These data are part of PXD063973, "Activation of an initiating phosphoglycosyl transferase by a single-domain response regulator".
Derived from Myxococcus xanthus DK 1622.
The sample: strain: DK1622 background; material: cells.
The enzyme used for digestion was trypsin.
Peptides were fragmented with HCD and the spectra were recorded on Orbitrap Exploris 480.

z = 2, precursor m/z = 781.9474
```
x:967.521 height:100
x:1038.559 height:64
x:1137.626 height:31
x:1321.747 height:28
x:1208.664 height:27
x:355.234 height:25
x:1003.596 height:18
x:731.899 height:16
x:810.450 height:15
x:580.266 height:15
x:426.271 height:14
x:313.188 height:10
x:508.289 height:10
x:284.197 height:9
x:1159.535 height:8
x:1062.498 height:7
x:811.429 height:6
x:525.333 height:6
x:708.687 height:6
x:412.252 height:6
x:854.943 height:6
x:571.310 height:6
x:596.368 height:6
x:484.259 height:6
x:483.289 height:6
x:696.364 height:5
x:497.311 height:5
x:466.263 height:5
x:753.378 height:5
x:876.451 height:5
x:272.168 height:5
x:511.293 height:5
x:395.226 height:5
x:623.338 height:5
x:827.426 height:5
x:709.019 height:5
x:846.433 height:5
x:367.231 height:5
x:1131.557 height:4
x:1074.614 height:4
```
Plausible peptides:
* LQLAVAPALDVEAPR [firm, 99%]
Calculated mass: 1561.8828 Da
Bonds covered: 5 of 14
Measured neutral mass: 1561.880 Da
Residues whose order the peaks leave open: L1-Q2, P7-R15
Ions assigned:
```
x:967.521 height:100 ann:y9
x:1038.559 height:64 ann:y10
x:1137.626 height:31 ann:y11
x:1321.747 height:28 ann:y13
x:1208.664 height:27 ann:y12
x:355.234 height:25 ann:b3
x:1003.596 height:18 ann:unknown
x:731.899 height:16 ann:unknown
x:810.450 height:15 ann:unknown
x:580.266 height:15 ann:unknown
x:426.271 height:14 ann:b4
x:313.188 height:10 ann:int. QLA
x:508.289 height:10 ann:unknown
x:284.197 height:9 ann:int. LAV
x:1159.535 height:8 ann:unknown
x:1062.498 height:7 ann:unknown
x:811.429 height:6 ann:unknown
x:525.333 height:6 ann:unknown
x:708.687 height:6 ann:unknown
x:412.252 height:6 ann:int. QLAV
x:854.943 height:6 ann:unknown
x:571.310 height:6 ann:unknown
x:596.368 height:6 ann:unknown
x:484.259 height:6 ann:y9^2
x:483.289 height:6 ann:unknown
x:696.364 height:5 ann:unknown
x:497.311 height:5 ann:unknown
x:466.263 height:5 ann:unknown
x:753.378 height:5 ann:unknown
x:876.451 height:5 ann:unknown
x:272.168 height:5 ann:unknown
x:511.293 height:5 ann:unknown
x:395.226 height:5 ann:unknown
x:623.338 height:5 ann:unknown
x:827.426 height:5 ann:unknown
x:709.019 height:5 ann:unknown
x:846.433 height:5 ann:unknown
x:367.231 height:5 ann:unknown
x:1131.557 height:4 ann:unknown
x:1074.614 height:4 ann:b11-17
```